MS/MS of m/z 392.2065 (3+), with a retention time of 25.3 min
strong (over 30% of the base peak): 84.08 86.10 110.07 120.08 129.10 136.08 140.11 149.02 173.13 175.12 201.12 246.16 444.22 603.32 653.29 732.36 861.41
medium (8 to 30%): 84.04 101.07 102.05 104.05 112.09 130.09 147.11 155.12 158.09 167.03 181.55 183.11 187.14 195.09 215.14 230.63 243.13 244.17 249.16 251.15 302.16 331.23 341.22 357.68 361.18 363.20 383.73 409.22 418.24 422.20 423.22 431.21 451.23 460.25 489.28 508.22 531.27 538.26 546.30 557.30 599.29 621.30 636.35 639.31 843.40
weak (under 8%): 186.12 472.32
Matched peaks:
  175.12 y1
  246.16 y2
  361.18 y3
  489.28 y4
  546.30 y5
  603.32 y6
  302.16 y6++
  732.36 y7
  861.41 y8
  431.21 y8++
  531.27 y10++
  201.12 b2
  158.09 y1-NH3
  357.68 y7-H2O++
  843.40 y8-H2O
  422.20 y8-H2O++
  183.11 b2-H2O
  173.13 a2
  186.12 int. GK
  215.14 int. LE-CO
  243.13 int. LE
  84.04 immonium E-H2O
  84.08 immonium K-NH3
  86.10 immonium L/I
  102.05 immonium E
  112.09 immonium R-NH3
Rank 1: LSLEEGGKDAR
Probability correct: 99%
Molecular formula: C48H83N15O19 | Error: -1.1 ppm | Intensity explained: 48% | Bond coverage: 10 of 10 | From protein: Protein Aster-A (GRAMD1A, Q96CP6) | Protein's organism: Homo sapiens | Measured neutral mass: 1173.598 Da | Stretches of unproven order: none

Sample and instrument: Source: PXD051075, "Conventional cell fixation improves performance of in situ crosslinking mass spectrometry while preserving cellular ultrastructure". Species listed for the study: Escherichia coli and Homo sapiens. Digestion was done with trypsin. Acquisition: HCD on Orbitrap Eclipse.